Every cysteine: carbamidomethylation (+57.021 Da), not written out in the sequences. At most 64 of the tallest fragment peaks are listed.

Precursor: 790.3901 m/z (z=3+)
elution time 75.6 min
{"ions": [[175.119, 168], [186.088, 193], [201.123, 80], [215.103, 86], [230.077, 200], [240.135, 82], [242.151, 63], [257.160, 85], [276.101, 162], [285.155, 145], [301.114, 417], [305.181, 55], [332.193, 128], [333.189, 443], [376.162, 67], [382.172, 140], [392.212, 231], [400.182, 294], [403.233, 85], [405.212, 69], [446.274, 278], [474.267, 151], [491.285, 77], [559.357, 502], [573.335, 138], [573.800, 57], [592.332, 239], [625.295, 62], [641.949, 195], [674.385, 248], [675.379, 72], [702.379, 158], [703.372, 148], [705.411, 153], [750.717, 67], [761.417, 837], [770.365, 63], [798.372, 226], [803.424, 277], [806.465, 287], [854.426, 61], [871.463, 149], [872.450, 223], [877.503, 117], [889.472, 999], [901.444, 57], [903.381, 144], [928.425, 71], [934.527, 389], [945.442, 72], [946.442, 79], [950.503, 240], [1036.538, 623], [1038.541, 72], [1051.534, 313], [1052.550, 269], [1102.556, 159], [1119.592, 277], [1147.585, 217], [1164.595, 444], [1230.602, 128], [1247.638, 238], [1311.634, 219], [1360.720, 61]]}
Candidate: VDGGAVANNFLM(+15.99)QFQSDILGTR
Chance of being right: 0.99
Also possible: nothing close
PTMs: oxidation on M12; Mass error: +0.1 ppm; Matched intensity: 61%; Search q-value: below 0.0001; Measured neutral mass: 2368.148 Da; Stretches of unproven order: V1-D2, G3-A5, V6-N9, G20-T21
Annotation: y1 at 175.119; AN internal at 186.088; b2 at 215.103; DGG internal at 230.077; AVA internal at 242.151; M(+15.99)Q internal at 276.101; VAN internal at 285.155; DGGA internal at 301.114; y3 at 333.189; NNF internal at 376.162; b5-H2O at 382.172; b5 at 400.182; y4 at 446.274; y5 at 559.357; y10-H2O^2+ at 573.800; y6 at 674.385; y7 at 761.417; b9 at 798.372; y8-H2O at 871.463; y8-NH3 at 872.450; y8 at 889.472; b10-NH3 at 928.425; b10 at 945.442; b10 M+1 at 946.442; y9 at 1036.538; y10-NH3 at 1147.585; y10 at 1164.595; y11-CH4SO at 1247.638; y11 at 1311.634; y12-CH4SO at 1360.720

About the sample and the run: Enzyme: trypsin. Note that the data were acquired on Q Exactive HF with HCD fragmentation.